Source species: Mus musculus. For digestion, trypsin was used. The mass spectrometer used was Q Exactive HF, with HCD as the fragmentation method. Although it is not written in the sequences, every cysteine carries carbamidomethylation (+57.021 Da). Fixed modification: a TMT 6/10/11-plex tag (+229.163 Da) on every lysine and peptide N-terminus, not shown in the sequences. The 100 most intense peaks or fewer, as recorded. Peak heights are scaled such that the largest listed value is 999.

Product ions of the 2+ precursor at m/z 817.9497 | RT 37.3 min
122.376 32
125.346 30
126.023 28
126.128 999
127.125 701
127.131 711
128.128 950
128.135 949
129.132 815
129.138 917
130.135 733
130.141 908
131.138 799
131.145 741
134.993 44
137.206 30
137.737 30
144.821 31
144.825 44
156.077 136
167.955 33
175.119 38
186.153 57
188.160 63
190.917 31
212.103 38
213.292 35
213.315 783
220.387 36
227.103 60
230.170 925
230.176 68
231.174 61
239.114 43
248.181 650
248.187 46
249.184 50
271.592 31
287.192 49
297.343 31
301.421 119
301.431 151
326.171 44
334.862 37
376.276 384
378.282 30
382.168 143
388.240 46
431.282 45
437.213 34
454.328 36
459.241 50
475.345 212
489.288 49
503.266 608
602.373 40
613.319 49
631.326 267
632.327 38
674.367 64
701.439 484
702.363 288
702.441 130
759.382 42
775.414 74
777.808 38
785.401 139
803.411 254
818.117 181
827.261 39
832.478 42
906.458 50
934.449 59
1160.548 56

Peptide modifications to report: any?
No modification to report.

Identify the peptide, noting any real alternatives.
GTDQATMPEVK (confidence 99%)

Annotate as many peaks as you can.
ion	m/z
tag reporter	126.13
tag reporter	127.13
tag reporter	127.13
tag reporter	128.13
tag reporter	128.14
tag reporter	129.13
tag reporter	129.14
tag reporter	130.14
tag reporter	130.14
tag reporter	131.14
tag reporter	131.15
cleaved tag	230.17
cleaved tag M+1	231.17
b1	287.19
PEV internal	326.17
y1	376.28
b2	388.24
y2	475.35
b3	503.27
b4-H2O	613.32
b4	631.33
b4 M+1	632.33
a5	674.37
y4	701.44
b5	702.36
y4 M+1	702.44
a6	775.41
b6-H2O	785.40
b6	803.41
y5	832.48
a7	906.46
b7	934.45
b9	1160.55